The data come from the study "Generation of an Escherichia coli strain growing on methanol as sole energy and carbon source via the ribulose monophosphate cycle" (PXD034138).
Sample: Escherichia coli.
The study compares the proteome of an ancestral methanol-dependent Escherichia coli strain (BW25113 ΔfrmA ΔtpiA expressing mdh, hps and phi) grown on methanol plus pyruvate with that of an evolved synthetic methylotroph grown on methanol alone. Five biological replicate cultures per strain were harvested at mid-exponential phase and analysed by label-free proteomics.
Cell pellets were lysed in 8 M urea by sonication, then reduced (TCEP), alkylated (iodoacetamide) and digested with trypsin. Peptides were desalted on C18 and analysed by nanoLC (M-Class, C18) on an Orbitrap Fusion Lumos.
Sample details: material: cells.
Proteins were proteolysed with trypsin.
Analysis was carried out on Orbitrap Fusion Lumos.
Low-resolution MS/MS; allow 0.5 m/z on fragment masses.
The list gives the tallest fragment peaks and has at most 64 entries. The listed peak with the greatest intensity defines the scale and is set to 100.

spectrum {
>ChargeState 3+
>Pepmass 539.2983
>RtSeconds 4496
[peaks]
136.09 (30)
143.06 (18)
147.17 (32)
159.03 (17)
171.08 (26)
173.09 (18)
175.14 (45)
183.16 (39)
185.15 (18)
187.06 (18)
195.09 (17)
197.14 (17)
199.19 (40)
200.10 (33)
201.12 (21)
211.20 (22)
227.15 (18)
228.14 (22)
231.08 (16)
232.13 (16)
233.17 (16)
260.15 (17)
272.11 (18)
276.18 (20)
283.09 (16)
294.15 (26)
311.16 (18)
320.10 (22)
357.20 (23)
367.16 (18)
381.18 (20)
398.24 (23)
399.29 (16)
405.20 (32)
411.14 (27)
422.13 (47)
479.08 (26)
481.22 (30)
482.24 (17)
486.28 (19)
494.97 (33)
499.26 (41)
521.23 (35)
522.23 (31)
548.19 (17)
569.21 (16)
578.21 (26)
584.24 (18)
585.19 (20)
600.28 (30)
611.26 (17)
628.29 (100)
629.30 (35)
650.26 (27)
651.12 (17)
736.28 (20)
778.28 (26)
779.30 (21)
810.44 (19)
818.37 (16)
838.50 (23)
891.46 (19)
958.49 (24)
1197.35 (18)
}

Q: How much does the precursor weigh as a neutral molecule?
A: The value is 1614.873 Da, the product of (m/z − 1.00728) and 3.

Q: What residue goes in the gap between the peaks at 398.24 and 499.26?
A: Gap: 101.02 | Match: threonine (T) | Residue mass: 101.05

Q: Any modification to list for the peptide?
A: Yes, list carbamylation on the N-terminus.

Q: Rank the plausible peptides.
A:
* [+43.0058]-RPTTEPLKEVQFK: 90%

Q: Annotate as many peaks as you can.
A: 147.17 y1, 276.18 y2-H2O, 294.15 y2, 398.24 b3, 405.20 y3-NH3, 422.13 y3, 481.22 b4-H2O, 494.97 y8++, 499.26 b4, 521.23 y4, 548.19 b9++, 611.26 b5-NH3, 628.29 b5, 629.30 b5 13C, 650.26 y5, 778.28 y6, 838.50 b7, 891.46 y7